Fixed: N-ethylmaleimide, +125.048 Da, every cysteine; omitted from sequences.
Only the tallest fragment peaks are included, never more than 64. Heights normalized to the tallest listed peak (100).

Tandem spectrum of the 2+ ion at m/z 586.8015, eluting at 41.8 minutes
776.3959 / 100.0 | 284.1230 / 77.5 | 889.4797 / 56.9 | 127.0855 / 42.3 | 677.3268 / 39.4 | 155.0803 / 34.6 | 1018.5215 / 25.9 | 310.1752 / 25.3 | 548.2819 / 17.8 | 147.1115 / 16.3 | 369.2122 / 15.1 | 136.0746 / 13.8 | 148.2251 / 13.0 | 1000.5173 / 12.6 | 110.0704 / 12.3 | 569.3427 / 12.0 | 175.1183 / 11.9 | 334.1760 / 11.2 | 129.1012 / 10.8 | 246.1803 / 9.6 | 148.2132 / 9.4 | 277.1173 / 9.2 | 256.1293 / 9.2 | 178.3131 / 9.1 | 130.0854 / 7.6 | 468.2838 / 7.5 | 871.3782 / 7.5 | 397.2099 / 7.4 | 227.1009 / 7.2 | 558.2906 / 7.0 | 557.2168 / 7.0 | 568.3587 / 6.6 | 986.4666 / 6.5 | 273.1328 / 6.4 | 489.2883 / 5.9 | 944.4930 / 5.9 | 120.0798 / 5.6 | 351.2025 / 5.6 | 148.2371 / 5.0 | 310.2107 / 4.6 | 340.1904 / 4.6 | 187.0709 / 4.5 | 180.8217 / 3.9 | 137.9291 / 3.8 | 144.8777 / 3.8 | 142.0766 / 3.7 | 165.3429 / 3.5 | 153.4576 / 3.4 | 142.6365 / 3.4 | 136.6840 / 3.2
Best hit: GPEIVENGMVK
Reliability: confident, 99%
Alternative assignments: n/a
Mods: none; Monoisotopic mass: 1171.5907 Da; Precursor mass error: -1.9 ppm; Explained intensity: 68%; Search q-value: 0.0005
Fragment annotation: 127.0855 -> a2 | 129.1012 -> y1-H2O | 130.0854 -> y1-NH3 | 147.1115 -> y1 | 155.0803 -> b2 | 227.1009 -> internal PE | 246.1803 -> y2 | 256.1293 -> a3 | 284.1230 -> b3 | 369.2122 -> a4 | 397.2099 -> b4 | 548.2819 -> y5 | 558.2906 -> y10(2+) | 677.3268 -> y6 | 776.3959 -> y7 | 889.4797 -> y8 | 1000.5173 -> y9-H2O | 1018.5215 -> y9

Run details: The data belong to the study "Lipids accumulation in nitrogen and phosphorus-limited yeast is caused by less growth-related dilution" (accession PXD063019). Species in the dataset: Yarrowia lipolytica and Rhodotorula toruloides. Sample conditions: strain: IFO0880; material: cells; method: label-free data-dependent acquisition, Orbitrap Fusion Lumos. For digestion, trypsin was used. MS2 fragmentation method: HCD.